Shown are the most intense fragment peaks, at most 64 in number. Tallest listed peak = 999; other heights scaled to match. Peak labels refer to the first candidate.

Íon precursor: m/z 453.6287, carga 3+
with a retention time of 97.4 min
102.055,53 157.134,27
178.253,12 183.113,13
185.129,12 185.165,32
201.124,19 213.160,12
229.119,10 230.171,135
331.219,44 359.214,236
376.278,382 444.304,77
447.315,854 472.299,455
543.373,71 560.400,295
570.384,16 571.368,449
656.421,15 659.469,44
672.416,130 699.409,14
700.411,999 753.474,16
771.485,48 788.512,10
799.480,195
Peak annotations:
mz,ion
102.055,Imm-E
157.134,int. LA-CO
185.129,int. LA
185.165,int. LV-CO
201.124,int. VE-CO
213.160,int. LV
229.119,int. VE
230.171,cleaved tag
331.219,a1
359.214,b1
376.278,y1
444.304,a2
447.315,y2
472.299,b2
543.373,a3
560.400,y3
571.368,b3
659.469,y4
672.416,a4
700.411,b4
771.485,y5-NH3
788.512,y5
799.480,b5
First choice: (tmt)-ELVEVLAK(tmt)
Probability: 99%
Not ruled out: none
Mods: a TMT 6/10/11-plex tag on the N-terminus and a TMT 6/10/11-plex tag on K8 | Chemical formula: C57[13C]8H113N11[15N]2O17 | Monoisotopic mass: 1357.8586 Da | Precursor mass error: +4.1 ppm | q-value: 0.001 | From protein: RNA-binding protein KhpA (khpA, B8FRL5) | Measured neutral mass: 1357.864 Da | Residues whose order the peaks leave open: none

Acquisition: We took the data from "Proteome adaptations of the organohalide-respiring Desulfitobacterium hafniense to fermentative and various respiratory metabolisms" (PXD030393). The sample comes from Desulfitobacterium hafniense DCB-2. The peptides result from digestion with trypsin. Mass spectrometer: Orbitrap Fusion Lumos. Fragmentation method: HCD.